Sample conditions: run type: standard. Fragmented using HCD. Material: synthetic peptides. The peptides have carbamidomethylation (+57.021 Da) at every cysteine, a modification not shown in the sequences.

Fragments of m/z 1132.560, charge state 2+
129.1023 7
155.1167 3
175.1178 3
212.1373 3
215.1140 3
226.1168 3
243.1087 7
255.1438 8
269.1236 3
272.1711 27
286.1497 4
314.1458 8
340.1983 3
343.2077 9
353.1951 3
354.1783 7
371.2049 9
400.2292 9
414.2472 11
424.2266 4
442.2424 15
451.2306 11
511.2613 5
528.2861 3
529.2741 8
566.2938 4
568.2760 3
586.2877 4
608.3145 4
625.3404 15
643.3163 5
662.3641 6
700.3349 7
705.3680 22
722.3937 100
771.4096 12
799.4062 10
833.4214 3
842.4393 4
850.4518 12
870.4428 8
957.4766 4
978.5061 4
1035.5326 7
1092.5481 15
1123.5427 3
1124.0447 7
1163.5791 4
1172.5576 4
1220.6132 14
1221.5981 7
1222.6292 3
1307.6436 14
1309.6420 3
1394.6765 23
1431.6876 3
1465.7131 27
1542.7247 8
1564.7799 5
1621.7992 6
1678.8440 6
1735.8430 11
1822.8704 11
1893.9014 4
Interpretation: KGGGAASGGGVASSGAGGQQPPQQPR (prob. 99%)
PTMs: none | Calculated monoisotopic mass: 2263.1054 Da | Observed mass: 2263.105 Da | Stretches of unproven order: K1-A5
Peaks accounted for:
175.12,y1
272.17,y2
400.23,y3
528.29,y4
625.34,y5
722.39,y6
850.45,y7
978.51,y8
1035.53,y9
1092.55,y10
1163.58,y11
1220.61,y12
1307.64,y13
1394.68,y14
1465.71,y15
1564.78,y16
1621.80,y17
1678.84,y18
1735.84,y19
1822.87,y20
1893.90,y21
371.20,b5
442.24,b6
529.27,b7
586.29,b8
643.32,b9
700.33,b10
799.41,b11
870.44,b12
957.48,b13
1172.56,b16
1542.72,b20
255.14,y2-NH3
608.31,y5-NH3
705.37,y6-NH3
833.42,y7-NH3
226.12,b3-NH3
353.20,b5-H2O
354.18,b5-NH3
424.23,b6-H2O
511.26,b7-H2O
568.28,b8-H2O
343.21,a5
414.25,a6
771.41,a11
1123.54,precursor-H2O++
1124.04,precursor-NH3++
243.11,int. GGQ
314.15,int. GQQ
451.23,int. QQPP